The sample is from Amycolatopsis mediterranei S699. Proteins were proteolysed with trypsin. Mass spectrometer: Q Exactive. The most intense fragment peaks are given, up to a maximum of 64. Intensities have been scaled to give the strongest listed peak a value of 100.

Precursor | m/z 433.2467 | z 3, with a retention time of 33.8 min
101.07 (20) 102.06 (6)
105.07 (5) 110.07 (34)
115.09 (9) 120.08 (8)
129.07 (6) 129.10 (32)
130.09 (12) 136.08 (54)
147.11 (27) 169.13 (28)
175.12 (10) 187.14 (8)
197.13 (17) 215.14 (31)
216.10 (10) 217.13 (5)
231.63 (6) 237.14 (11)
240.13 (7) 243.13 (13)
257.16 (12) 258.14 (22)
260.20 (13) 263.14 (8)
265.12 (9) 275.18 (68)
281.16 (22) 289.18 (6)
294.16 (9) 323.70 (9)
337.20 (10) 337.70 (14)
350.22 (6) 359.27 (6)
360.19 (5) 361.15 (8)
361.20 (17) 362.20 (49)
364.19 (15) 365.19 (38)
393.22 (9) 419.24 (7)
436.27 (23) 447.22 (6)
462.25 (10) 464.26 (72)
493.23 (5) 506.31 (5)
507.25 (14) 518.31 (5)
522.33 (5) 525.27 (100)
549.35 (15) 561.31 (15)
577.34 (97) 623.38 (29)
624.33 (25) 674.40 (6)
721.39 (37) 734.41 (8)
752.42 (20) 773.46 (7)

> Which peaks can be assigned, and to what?
147.11 y1 +K | 362.20 y3 +SQ | 525.27 y4 +Y | 263.14 y4++ | 624.33 y5 +V | 721.39 y6 +P | 361.20 y6++ | 129.07 b2 +AG | 365.19 b4 +VH | 464.26 b5 +V | 577.34 b6 +I | 289.18 b6++ | 674.40 b7 +P | 337.70 b7++ | 773.46 b8 +V | 129.10 y1-H2O | 130.09 y1-NH3 | 257.16 y2-H2O | 258.14 y2-NH3 | 507.25 y4-H2O | 101.07 a2 | 337.20 a4 | 436.27 a5 | 549.35 a6 | 169.13 int. PV-CO | 197.13 int. PV | 216.10 int. SQ | 237.14 int. VH | 294.16 int. GVH | 350.22 int. HVI | 360.19 int. PVY | 393.22 int. GVHV | 447.22 int. PVYS | 110.07 Imm-H | 136.08 Imm-Y

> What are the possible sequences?
AGVHVIPVYSQK, probability 99%

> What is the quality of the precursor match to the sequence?
The deviation from the calculated m/z of 433.2470 is -0.6 ppm.

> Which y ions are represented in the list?
y1, y3, y4, y5 and y6.

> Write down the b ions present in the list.
b2, b4, b5, b6, b7 and b8.

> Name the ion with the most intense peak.
It is y4 at m/z 525.27: the last 4 residues (YSQK), charge 1+.